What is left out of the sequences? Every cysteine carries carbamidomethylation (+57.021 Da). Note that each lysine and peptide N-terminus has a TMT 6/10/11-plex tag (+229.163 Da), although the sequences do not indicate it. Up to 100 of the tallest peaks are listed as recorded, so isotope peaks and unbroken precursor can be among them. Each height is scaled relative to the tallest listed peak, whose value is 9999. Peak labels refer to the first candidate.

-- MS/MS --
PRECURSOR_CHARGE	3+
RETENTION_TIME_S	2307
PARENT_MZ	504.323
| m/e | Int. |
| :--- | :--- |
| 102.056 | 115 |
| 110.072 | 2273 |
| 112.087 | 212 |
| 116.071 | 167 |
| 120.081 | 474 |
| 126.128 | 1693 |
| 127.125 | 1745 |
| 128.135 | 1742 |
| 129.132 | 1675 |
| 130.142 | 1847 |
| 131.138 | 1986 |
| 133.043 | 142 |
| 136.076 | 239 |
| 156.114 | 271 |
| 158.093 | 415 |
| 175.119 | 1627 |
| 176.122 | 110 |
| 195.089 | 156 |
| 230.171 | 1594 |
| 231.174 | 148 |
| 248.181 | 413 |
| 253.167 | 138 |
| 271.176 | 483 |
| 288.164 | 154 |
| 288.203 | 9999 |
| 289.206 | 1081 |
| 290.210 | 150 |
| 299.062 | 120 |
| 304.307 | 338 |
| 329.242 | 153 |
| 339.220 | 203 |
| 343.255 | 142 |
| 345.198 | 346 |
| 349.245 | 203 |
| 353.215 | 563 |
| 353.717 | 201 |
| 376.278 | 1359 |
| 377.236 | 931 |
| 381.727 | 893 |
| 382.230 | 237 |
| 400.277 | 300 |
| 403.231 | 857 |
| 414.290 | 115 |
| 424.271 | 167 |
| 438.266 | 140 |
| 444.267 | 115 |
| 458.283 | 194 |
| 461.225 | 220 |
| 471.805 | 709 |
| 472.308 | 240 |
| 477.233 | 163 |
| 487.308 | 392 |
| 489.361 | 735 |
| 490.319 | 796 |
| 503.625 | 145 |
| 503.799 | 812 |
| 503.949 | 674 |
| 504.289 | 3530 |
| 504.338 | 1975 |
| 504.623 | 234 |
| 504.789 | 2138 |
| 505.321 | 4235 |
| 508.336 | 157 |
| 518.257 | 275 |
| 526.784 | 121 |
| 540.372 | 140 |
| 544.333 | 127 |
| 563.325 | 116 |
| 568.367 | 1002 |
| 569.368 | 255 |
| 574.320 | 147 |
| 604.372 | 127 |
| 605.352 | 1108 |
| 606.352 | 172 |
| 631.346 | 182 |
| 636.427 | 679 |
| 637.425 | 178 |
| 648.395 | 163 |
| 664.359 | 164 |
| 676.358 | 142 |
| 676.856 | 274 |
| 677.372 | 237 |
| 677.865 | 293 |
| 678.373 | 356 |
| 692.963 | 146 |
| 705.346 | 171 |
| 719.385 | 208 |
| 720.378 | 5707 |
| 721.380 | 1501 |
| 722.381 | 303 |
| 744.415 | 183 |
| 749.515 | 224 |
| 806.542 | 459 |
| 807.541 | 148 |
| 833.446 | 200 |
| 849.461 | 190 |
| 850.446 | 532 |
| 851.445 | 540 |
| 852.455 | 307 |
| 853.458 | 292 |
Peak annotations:
immonium H	110.072
immonium F	120.081
tag reporter	126.128
tag reporter	127.125
tag reporter	128.135
tag reporter	129.132
tag reporter	130.142
tag reporter	131.138
cleaved tag	230.171
cleaved tag isotope	231.174
b1	329.242
b5++	353.215
b5++ isotope	353.717
y1	376.278
b6++	381.727
b6++ isotope	382.230
b2	400.277
b7++	438.266
y2	489.361
a4	540.372
b4	568.367
b4 isotope	569.368
y3	636.427
y3 isotope	637.425
y4	749.515
y5	806.542
y5 isotope	807.541
Candidates:
  VAPAHGLFLK (confidence 99%)
Mods: only the fixed ones
Formula: C67[13C]8H121N15[15N]2O15
Cleavages seen: 8 of 9
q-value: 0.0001
Neutral mass: 1509.947 Da
Residues the ladder does not order: P3-A4

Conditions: Organism of origin: Rattus norvegicus. The sample: material: adenohypophysis; multiplexed conditions: negative control and GnRH (gonadorelin) treated. Digestion was done with trypsin. Spectra were acquired by HCD fragmentation; the instrument was Q Exactive HF.